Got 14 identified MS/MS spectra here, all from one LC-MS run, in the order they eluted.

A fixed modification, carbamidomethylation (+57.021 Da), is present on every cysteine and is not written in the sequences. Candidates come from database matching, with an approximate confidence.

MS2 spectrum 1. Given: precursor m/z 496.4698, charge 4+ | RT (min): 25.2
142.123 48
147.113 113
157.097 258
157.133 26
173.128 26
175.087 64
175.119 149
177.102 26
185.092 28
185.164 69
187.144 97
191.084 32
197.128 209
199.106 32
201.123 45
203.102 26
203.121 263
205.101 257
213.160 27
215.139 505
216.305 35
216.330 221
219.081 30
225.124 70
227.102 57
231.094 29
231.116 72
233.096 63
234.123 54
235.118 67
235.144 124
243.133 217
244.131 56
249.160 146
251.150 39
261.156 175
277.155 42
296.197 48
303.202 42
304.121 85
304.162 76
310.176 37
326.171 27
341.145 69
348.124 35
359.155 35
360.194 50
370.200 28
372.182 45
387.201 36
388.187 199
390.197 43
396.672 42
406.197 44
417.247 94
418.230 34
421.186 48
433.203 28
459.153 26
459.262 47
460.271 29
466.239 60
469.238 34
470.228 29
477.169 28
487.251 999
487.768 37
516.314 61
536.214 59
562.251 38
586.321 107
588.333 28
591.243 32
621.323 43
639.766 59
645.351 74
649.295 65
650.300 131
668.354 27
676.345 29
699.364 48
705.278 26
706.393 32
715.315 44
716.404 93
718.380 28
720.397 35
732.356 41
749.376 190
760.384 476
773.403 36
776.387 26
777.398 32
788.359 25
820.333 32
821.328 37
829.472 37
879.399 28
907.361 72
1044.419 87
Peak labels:
175.119  y_1
304.162  y_2
433.203  y_3
562.251  y_4
820.333  y_6
907.361  y_7
1044.419  y_8
591.243  y_9++
639.766  y_10++
231.116  b_2
470.228  b_8++
203.121  a_2
Suggested sequence: MVLTEMPHHSEEEEER
ID confidence: probable
Probable co-eluting peptide: TMDEVIER (2+), giving b_2 233.096, b_3 348.124, y_3 417.247, y_4 516.314, y_5 645.351, y_6 760.384

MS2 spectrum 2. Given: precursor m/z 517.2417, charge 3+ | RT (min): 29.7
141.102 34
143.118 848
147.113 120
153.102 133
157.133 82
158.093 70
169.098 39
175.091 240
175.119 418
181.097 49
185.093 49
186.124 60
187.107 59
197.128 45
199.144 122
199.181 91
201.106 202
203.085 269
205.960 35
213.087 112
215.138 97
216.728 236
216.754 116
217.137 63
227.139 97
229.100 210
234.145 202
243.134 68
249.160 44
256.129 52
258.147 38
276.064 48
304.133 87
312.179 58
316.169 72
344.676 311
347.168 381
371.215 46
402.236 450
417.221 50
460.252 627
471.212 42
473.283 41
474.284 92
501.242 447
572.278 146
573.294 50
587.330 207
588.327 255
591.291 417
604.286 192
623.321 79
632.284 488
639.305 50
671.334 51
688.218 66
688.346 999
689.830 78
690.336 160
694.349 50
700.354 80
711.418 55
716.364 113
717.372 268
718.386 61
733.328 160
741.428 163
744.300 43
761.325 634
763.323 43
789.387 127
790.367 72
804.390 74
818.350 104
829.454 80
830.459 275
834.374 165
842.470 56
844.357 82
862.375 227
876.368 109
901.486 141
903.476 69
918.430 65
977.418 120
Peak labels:
175.119  y_1
347.168  y_3
460.252  y_4
591.291  y_5
688.346  y_6
344.676  y_6++
789.387  y_7
918.430  y_8
501.242  b_5
632.284  b_6
761.325  b_7
862.375  b_8
158.093  y_1-NH3
744.300  b_7-NH3
844.357  b_8-H2O
471.212  b_9-H2O++
604.286  a_6
733.328  a_7
834.374  a_8
201.106  int PM-CO
229.100  int PM
Suggested sequence: REGTGMETPMIGDR
ID confidence: confident
Probable co-eluting peptide: MALENGGLAR (2+), giving b_2 203.085, b_3 316.169, y_5 473.283, y_6 587.330, y_7 716.364, y_8 829.454

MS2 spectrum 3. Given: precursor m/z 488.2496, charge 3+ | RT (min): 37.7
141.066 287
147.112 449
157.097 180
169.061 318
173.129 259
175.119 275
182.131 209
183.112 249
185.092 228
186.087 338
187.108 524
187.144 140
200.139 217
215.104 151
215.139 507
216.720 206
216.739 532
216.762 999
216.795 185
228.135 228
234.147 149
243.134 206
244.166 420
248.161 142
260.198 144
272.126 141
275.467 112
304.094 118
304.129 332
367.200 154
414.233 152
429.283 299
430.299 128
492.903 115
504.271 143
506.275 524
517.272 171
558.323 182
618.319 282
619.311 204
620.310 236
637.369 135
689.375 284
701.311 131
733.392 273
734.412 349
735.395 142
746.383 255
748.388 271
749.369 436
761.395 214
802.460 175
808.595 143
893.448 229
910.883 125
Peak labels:
147.112  y_1
244.166  y_2
429.283  y_4
558.323  y_5
689.375  y_6
746.383  y_7
893.448  y_8
186.087  b_2
169.061  b_2-NH3
Suggested sequence: ANSPSLFGMEGKPK
ID confidence: confident

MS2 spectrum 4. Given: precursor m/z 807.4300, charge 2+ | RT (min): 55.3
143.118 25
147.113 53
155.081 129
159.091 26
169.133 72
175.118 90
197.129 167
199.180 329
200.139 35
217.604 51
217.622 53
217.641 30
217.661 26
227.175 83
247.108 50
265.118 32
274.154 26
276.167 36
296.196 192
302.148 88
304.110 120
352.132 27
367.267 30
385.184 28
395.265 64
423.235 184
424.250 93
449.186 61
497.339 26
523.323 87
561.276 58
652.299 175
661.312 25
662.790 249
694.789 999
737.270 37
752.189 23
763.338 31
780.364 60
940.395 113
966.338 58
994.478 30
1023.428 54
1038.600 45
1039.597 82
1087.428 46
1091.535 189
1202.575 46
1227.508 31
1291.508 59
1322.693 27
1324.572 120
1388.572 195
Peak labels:
147.113  y_1
994.478  y_9
1091.535  y_10
197.129  b_2
296.196  b_3
395.265  b_4
523.323  b_5
1202.575  y_11-NH3
169.133  a_2
367.267  a_4
Suggested sequence: VPVVQPSFGAEDLQK
ID confidence: probable
Probable co-eluting peptide: IIPGFM(ox)CQGGDFTR (2+), giving y_1 175.118, b_2 227.175, y_2 276.167, y_3 423.235, y_6 652.299, y_7 780.364, y_8 940.395, y_9 1087.428, y_12 1388.572

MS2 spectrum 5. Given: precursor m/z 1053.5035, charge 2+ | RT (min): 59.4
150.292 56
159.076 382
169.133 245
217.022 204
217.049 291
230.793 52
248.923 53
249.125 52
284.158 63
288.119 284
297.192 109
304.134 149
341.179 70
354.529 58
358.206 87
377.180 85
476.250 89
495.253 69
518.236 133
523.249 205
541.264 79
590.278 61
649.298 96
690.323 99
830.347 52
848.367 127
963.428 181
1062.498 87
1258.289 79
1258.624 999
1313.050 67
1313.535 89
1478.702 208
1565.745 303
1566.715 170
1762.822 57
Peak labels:
358.206  y_3
518.236  y_4
690.323  y_6
963.428  y_8
1062.498  y_9
1258.624  y_11
1478.702  y_13
1565.745  y_14
288.119  b_3
541.264  b_6
848.367  b_9
341.179  y_3-NH3
523.249  b_6-H2O
830.347  b_9-H2O
159.076  int SA
284.158  int PVS
Suggested sequence: ESAGPVSGYPVVCITACNPK
ID confidence: probable

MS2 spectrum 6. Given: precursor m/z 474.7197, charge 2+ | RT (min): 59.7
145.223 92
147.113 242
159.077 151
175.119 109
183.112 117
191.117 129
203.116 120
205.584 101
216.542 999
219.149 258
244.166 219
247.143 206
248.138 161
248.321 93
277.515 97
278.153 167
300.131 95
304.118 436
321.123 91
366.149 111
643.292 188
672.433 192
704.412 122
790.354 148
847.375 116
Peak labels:
147.113  y_1
278.153  y_2
643.292  y_5
790.354  y_6
847.375  y_7
159.077  b_2
366.149  int FSM
Suggested sequence: TGFSMFMK
ID confidence: confident

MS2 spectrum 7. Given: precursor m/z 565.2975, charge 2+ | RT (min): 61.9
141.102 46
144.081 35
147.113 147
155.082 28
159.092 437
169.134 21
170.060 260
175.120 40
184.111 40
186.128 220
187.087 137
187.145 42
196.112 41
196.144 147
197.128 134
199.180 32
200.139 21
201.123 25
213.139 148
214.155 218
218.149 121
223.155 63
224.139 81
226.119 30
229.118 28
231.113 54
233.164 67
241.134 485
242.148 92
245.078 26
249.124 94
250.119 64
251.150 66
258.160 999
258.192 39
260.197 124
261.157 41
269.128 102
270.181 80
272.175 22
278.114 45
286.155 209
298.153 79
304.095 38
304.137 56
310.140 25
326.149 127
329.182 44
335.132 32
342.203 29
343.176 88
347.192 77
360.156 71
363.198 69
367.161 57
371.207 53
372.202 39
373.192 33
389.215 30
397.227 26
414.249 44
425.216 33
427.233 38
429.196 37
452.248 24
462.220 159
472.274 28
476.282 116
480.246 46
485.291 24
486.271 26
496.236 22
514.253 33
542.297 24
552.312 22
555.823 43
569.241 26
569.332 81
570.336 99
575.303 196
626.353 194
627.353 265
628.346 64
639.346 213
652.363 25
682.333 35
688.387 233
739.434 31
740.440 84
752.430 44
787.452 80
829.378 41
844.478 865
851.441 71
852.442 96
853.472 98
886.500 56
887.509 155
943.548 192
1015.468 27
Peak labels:
175.120  y_1
363.198  y_3
476.282  y_4
639.346  y_5
752.430  y_6
853.472  y_7
360.156  b_3-H2O
249.124  a_2
Suggested sequence: EFTLYLSTR
ID confidence: confident
Probable co-eluting peptide: QIFIGPPDIK (2+), giving y_1 147.113, b_2 242.148, y_2 260.197, b_3 389.215, y_4 472.274, y_5 569.332, y_6 626.353, y_7 739.434, y_8 886.500

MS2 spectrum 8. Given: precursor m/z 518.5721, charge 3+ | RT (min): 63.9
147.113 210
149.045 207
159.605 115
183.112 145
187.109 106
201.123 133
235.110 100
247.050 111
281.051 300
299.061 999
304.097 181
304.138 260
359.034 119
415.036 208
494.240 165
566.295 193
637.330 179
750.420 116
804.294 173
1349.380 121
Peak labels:
147.113  y_1
566.295  y_5
637.330  y_6
750.420  y_7
804.294  b_6
Suggested sequence: DHSYWDIASANFK
ID confidence: probable

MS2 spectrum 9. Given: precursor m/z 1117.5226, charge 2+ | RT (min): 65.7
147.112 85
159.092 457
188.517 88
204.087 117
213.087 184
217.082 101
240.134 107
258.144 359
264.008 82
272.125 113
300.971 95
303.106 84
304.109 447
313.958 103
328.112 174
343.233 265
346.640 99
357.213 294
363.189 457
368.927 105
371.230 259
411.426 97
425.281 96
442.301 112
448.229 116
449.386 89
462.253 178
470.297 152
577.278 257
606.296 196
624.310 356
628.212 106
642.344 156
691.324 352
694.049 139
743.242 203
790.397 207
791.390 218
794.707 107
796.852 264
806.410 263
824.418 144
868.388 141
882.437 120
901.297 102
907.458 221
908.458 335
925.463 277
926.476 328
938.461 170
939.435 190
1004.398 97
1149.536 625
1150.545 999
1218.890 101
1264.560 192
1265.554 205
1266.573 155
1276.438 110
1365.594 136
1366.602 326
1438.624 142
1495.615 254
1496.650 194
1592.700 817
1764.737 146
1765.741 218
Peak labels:
448.229  y_3
577.278  y_4
868.388  y_6
939.435  y_7
1438.624  y_12
1592.700  y_14
796.852  y_14++
1764.737  y_16
258.144  b_3
371.230  b_4
470.297  b_5
642.344  b_7
240.134  b_3-H2O
343.233  a_4
442.301  a_5
272.125  int VGD
357.213  int SGLV
1765.741  y_16 13C
Suggested sequence: LSGLVGDPGPDATDAYQELCR
ID confidence: probable

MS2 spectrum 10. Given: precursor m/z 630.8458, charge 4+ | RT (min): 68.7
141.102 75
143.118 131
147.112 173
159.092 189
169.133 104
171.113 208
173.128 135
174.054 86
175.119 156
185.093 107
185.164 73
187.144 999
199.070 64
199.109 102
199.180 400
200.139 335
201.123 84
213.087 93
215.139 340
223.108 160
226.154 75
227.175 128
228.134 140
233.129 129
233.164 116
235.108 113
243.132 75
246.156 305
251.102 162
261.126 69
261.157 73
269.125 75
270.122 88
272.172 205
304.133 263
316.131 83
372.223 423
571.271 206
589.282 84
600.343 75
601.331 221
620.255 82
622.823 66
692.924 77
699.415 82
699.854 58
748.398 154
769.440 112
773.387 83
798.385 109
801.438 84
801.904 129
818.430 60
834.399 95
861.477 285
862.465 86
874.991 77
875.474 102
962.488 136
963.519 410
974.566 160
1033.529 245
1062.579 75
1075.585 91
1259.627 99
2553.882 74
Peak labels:
175.119  y_1
272.172  y_2
600.343  y_5
699.415  y_6
963.519  y_8
1062.579  y_9
874.991  y_15++
215.139  b_2
228.134  y_4-NH3++
187.144  a_2
159.092  imm. W
Suggested sequence: TILEWEPKPINHVYTVQISPR
ID confidence: probable

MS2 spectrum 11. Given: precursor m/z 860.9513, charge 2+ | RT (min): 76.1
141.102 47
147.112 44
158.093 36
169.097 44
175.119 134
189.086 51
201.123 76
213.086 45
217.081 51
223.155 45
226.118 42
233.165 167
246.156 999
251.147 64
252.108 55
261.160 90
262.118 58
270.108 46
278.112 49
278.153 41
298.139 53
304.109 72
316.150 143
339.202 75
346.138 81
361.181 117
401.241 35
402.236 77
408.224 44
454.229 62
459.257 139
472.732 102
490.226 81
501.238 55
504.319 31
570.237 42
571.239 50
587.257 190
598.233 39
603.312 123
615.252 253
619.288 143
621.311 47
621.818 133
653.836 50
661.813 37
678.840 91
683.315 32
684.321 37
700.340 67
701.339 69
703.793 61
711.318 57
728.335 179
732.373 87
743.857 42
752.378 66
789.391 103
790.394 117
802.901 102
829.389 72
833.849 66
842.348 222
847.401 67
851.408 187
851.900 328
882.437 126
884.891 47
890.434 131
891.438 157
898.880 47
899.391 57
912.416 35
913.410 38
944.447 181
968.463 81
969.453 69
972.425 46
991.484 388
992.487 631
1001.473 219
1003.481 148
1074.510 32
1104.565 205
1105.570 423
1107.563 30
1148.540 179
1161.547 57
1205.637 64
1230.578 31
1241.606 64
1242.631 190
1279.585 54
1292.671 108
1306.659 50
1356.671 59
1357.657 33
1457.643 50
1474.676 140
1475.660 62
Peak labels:
147.112  y_1
278.153  y_2
504.319  y_4
1205.637  y_10
1292.671  y_11
201.123  b_2
316.150  b_3
752.378  y_13-NH3++
298.139  b_3-H2O
Suggested sequence: LSDISSQQMNLLLMK
ID confidence: probable
Probable co-eluting peptide: DTFNHLTTWLEDAR (2+), giving y_1 175.119, b_2 217.081, y_2 246.156, y_3 361.181, y_4 490.226, y_5 603.312, b_5 615.252, b_6 728.335, y_6 789.391, y_7 890.434, y_8 991.484, y_9 1104.565

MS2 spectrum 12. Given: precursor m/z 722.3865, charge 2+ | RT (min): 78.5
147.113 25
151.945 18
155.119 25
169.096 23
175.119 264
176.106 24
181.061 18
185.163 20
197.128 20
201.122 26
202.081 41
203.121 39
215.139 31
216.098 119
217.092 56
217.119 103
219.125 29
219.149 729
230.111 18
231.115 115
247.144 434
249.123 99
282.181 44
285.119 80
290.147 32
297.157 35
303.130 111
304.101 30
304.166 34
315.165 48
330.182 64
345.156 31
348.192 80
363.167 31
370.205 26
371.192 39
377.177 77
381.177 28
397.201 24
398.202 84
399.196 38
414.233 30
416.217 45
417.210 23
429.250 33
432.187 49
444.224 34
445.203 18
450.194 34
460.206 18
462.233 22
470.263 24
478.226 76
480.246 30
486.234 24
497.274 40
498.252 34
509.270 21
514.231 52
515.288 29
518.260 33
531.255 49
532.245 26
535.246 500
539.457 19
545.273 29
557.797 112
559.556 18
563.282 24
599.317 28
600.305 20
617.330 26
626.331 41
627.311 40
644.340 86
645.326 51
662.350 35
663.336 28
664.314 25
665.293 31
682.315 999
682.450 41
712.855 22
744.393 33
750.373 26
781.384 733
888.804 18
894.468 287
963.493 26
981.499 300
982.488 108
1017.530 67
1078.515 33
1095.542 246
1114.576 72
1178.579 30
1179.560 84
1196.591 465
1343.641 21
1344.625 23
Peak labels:
175.119  y_1
290.147  y_2
750.373  y_6
1017.530  y_9
509.270  y_9++
1114.576  y_10
557.797  y_10++
231.115  b_2
330.182  b_3
416.217  y_7-H2O++
203.121  a_2
Suggested sequence: VMVPPAVAFELDR
ID confidence: probable
Probable co-eluting peptide: VFTNSLVFGTSDR (2+), giving b_2 247.144, b_3 348.192, y_3 377.177, b_4 462.233, y_4 478.226, y_5 535.246, b_6 662.350, y_6 682.315, y_7 781.384, y_8 894.468, y_9 981.499, y_10 1095.542, y_11 1196.591

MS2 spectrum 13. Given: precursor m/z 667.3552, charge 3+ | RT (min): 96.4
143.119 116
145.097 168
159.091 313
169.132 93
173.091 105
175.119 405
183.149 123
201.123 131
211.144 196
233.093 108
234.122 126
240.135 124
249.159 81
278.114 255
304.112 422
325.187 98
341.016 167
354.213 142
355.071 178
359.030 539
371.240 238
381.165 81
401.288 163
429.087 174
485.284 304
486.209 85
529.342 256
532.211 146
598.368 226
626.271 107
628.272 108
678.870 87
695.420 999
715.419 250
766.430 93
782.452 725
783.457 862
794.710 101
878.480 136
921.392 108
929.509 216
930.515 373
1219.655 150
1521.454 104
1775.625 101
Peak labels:
175.119  y_1
401.288  y_3
529.342  y_4
715.419  y_5
878.480  y_6
1219.655  y_9
678.870  y_10++
240.135  b_3-H2O
159.091  imm. W
Suggested sequence: GSISLWHNLNYWQLLR
ID confidence: probable

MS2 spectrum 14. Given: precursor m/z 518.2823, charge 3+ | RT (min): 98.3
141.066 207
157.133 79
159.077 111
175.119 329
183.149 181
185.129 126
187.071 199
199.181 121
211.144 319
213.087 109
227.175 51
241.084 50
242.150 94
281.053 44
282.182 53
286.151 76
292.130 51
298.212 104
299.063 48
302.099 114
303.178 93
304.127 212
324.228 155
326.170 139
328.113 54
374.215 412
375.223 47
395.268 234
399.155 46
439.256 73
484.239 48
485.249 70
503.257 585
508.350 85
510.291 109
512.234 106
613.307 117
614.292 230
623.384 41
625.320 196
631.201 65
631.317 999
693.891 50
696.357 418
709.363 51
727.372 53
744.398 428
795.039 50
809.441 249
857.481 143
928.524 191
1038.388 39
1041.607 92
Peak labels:
175.119  y_1
303.178  y_2
374.215  y_3
503.257  y_4
631.317  y_5
744.398  y_6
857.481  y_7
928.524  y_8
1041.607  y_9
187.071  b_2
302.099  b_3
399.155  b_4
512.234  b_5
625.320  b_6
696.357  b_7
809.441  b_8
286.151  y_2-NH3
485.249  y_4-H2O
613.307  y_5-H2O
614.292  y_5-NH3
727.372  y_6-NH3
159.077  a_2
484.239  a_5
157.133  int LA-CO
183.149  int PL-CO
185.129  int LA
199.181  int LL-CO
211.144  int PL
213.087  int DP
227.175  int LL
242.150  int LQ
298.212  int LLA
324.228  int PLL
326.170  int DPL
328.113  int DDP
395.268  int PLLA
439.256  int DPLL
508.350  int PLLAL
Suggested sequence: ADDPLLALLQEAQR
ID confidence: confident

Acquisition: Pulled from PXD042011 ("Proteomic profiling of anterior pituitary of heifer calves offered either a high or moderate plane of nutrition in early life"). In terms of species, the sample is from Bos taurus. Conditions of this sample: material: anterior pituitary; treatment: high plane of nutrition; time: 21 weeks of age. Proteins were digested with trypsin. Peptides were fragmented with HCD and the spectra were recorded on Q Exactive HF.